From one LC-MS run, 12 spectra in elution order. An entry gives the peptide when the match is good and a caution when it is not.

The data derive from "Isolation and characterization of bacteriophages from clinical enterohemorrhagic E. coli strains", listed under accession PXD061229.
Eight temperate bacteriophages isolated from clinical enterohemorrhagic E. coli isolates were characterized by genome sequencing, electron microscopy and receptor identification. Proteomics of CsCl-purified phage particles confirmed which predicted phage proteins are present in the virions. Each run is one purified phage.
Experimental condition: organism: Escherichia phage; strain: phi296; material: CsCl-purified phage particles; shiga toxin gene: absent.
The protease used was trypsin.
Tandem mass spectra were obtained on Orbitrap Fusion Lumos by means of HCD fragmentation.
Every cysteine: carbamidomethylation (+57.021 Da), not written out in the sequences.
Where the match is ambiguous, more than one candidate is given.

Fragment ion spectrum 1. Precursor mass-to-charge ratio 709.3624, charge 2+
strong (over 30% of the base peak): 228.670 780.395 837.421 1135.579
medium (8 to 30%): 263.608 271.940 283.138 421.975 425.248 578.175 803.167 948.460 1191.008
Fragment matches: y8 = 780.395, y9 = 837.421, y12 = 1135.579, b3 = 283.138, y10-NH3 = 948.460
Ranking:
* GPQGLQGPPGPAGER	60%
Observed mass: 1416.710 Da

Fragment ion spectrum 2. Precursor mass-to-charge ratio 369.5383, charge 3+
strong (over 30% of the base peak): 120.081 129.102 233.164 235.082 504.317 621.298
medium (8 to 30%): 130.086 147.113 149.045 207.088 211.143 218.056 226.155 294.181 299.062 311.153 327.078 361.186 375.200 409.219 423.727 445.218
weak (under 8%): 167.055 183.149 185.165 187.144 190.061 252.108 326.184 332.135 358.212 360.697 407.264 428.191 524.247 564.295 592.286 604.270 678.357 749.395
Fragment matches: y3 = 409.219, y4 = 524.247, y5 = 621.298, y5 2+ = 311.153, y6 = 749.395, y6 2+ = 375.200, y7 2+ = 423.727, b3 = 358.212, y5-NH3 = 604.270, a2 = 233.164, F immonium = 120.081
Ranking:
* LFPKPDYAR	90%
Chemical formula: C53H79N13O13; Precursor mass error: +0.9 ppm; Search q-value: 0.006; Observed mass: 1105.593 Da; Stretches of unproven order: L1-F2, Y7-R9

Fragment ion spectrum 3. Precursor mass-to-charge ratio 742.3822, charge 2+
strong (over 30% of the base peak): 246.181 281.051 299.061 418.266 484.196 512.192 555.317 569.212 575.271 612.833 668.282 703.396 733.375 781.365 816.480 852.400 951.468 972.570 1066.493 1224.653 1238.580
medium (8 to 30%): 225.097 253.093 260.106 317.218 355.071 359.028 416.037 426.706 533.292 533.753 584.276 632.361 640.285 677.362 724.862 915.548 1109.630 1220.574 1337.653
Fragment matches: y2 = 246.181, y3 = 317.218, y4 = 418.266, y5 = 533.292, y6 = 632.361, y7 = 703.396, y8 = 816.480, y9 = 915.548, y10 = 972.570, y11 = 1109.630, y11 2+ = 555.317, y12 = 1224.653, y12 2+ = 612.833, b2 = 260.106, b4 = 512.192, b5 = 569.212, b6 = 668.282, b7 = 781.365, b8 = 852.400, b8 2+ = 426.706, b9 = 951.468, b10 = 1066.493, b10 2+ = 533.753, b11 2+ = 584.276, b12 = 1238.580, b13 = 1337.653, b11-H2O 2+ = 575.271, b12-H2O = 1220.574, a4 = 484.196, a6 = 640.285, parent-H2O 2+ = 733.375, int. DH-CO = 225.097, int. DH = 253.093
Ranking:
* MQDHGVIAVDTAVK	99%
Chemical formula: C63H106N18O21S; Precursor mass error: -0.1 ppm; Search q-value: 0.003; Observed mass: 1482.750 Da; Stretches of unproven order: M1-Q2

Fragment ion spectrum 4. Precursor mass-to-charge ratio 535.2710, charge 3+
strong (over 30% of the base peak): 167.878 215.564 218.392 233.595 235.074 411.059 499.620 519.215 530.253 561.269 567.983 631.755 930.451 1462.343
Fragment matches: y8 = 930.451, b2 = 235.074, b5 = 561.269
Ranking:
* SM(+15.99)VNILTEQQEAPK	60%
Observed mass: 1602.791 Da

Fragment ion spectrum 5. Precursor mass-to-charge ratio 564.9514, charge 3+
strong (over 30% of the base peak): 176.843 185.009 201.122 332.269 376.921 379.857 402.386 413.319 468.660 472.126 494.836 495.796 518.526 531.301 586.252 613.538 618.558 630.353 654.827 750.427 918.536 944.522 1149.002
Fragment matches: -
Ranking: unidentified
Observed mass: 1691.832 Da

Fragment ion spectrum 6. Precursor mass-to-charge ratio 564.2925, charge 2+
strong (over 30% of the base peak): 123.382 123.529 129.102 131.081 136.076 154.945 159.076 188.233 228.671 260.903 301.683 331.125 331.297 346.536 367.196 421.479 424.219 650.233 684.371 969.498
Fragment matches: y3 = 367.196, y4 = 424.219, y6 = 684.371, y9 = 969.498, b2 = 159.076, b4 = 331.125, y1-H2O = 129.102, a2 = 131.081, Y immonium = 136.076
Ranking:
* ASGDIFIGYGK	85%
Chemical formula: C52H78N12O16; Precursor mass error: +4.1 ppm; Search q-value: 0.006; Observed mass: 1126.570 Da; Stretches of unproven order: A1-S2, G3-D4, F6-I7, Y9-K11

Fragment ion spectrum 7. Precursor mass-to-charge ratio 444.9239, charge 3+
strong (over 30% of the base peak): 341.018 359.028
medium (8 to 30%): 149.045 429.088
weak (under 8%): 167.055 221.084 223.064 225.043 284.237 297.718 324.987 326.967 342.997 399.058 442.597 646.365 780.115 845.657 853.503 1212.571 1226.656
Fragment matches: -
Ranking: no peptide assigned
Observed mass: 1331.750 Da

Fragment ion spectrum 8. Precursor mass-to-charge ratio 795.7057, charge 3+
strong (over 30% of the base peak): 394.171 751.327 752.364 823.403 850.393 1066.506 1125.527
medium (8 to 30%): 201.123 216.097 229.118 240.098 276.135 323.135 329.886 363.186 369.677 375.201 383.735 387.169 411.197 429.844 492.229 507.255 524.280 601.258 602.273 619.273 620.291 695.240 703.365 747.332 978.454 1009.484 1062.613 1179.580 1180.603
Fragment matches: y3 = 363.186, y4 = 492.229, y5 = 620.291, y6 = 751.327, y7 = 850.393, y8 = 978.454, y9 = 1125.527, b2 = 229.118, b5 = 619.273, b6 = 747.332, y5-H2O = 602.273, b5-H2O = 601.258, a2 = 201.123, int. FQV = 375.201
Ranking:
* VEQDFQVASQQFQVMQESEK	99%
Chemical formula: C102H157N27O37S; Precursor mass error: -0.1 ppm; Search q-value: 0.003; Observed mass: 2384.095 Da; Stretches of unproven order: V1-E2, Q3-F5, V7-Q11, S18-K20

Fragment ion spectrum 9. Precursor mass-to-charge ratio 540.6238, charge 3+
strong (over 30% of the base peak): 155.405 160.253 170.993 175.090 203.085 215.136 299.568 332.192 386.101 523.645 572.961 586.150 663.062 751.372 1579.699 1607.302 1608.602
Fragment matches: y3 = 332.192, y7 = 751.372, b2 = 203.085, a2 = 175.090
Ranking:
* AMLLGAQALANAYGQK	60%
Observed mass: 1618.850 Da

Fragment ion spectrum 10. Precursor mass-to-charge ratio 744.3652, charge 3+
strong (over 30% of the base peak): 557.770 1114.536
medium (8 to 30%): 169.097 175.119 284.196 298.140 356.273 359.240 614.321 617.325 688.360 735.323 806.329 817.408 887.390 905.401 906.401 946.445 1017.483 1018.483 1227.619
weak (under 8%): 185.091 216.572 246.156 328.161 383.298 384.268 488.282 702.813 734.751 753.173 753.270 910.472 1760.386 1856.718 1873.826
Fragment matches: y1 = 175.119, y2 = 246.156, y3 = 359.240, y4 = 488.282, y5 = 617.325, y6 = 688.360, y7 = 817.408, y8 = 946.445, y9 = 1017.483, y10 = 1114.536, y10 2+ = 557.770, y11 = 1227.619, y11 2+ = 614.321, b8 = 806.329, b9 = 905.401, y18-H2O 2+ = 910.472, b9-H2O = 887.390, int. PA = 169.097, int. PAE = 298.140, b9 isotope = 906.401, y9 isotope = 1018.483
Ranking:
* ETYGPGSNVVLPAEEAEELAR	99%
Chemical formula: C96H151N25O36; Precursor mass error: -0.7 ppm; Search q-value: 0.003; Observed mass: 2230.074 Da; Stretches of unproven order: E1-N8

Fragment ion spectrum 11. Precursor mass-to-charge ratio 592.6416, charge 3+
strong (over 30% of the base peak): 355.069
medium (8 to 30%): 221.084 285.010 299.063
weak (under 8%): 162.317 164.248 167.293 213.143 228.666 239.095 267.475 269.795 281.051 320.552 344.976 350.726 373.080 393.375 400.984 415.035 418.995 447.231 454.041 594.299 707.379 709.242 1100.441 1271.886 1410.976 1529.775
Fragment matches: y5 = 447.231, y6 = 594.299, y7 = 707.379
Ranking:
* MGLPGVATVQDIFAGGSR	60%
Observed mass: 1774.903 Da

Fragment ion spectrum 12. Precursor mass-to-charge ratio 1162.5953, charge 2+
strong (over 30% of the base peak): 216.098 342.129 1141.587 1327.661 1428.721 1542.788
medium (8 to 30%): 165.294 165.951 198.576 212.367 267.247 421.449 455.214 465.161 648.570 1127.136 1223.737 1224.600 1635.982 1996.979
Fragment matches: y11 = 1141.587, y12 = 1327.661, y13 = 1428.721, b2 = 216.098, int. PDE = 342.129, int. IPDE = 455.214
Ranking:
* SQIPDELLTWPEEVAAGALER	60%
Observed mass: 2323.176 Da